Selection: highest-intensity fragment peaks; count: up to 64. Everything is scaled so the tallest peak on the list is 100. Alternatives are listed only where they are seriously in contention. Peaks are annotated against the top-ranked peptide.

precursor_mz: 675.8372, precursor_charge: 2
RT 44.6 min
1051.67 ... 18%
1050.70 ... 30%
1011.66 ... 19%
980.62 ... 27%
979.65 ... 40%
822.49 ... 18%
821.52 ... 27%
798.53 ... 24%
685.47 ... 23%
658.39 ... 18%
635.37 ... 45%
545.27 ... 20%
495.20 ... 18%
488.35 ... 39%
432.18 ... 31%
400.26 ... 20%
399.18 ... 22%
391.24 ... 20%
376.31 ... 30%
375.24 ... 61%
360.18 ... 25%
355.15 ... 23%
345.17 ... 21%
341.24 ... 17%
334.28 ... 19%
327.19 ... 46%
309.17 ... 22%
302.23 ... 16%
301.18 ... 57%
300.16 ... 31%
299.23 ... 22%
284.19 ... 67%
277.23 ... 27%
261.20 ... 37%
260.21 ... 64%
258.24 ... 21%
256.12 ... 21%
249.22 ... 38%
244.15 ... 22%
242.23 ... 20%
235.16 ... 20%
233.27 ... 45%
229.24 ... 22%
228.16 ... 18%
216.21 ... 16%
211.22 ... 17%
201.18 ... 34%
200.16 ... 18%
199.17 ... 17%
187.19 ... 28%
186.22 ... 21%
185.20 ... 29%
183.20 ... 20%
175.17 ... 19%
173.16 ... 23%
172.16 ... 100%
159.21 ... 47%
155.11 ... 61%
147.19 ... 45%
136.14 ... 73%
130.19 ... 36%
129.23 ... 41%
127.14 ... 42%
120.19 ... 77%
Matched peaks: 147.19 = y1+ +K; 260.21 = y2+ +L; 375.24 = y3+ +D; 488.35 = y4+ +L; 635.37 = y5+ +F; 821.52 = y6+ +W; 979.65 = y8+ +GT; 1050.70 = y9+ +A; 172.16 = b2+ +GN; 301.18 = b3+ +E; 129.23 = y1-H2O+; 242.23 = y2-H2O+; 155.11 = b2-NH3+; 284.19 = b3-NH3+; 355.15 = b4-NH3+; 120.19 = imm. F; 159.21 = imm. W; 822.49 = y6+ 13C; 980.62 = y8+ 13C; 1051.67 = y9+ 13C
Shortlist:
1) GNEAGTWFLDLK (99%)
Molecular formula: C62H91N15O19 | Theoretical neutral mass: 1349.6616 Da | Share of listed intensity explained: 45% | Backbone bonds with an ion: 9 of 11 | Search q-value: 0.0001 | Neutral mass: 1349.660 Da | Order not fixed by the main ion series: G1-N2, G5-T6

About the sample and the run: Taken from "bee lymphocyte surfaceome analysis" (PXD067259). Sample species: Apis mellifera. Recorded for this sample: material: hemocytes; extract: cell-surface tryptic shaving peptides. Digestion enzyme: trypsin. The peptide ions were fragmented by HCD; the mass spectrometer was Orbitrap Exploris 240. Fragments were measured at unit resolution, so match them within 0.5 m/z.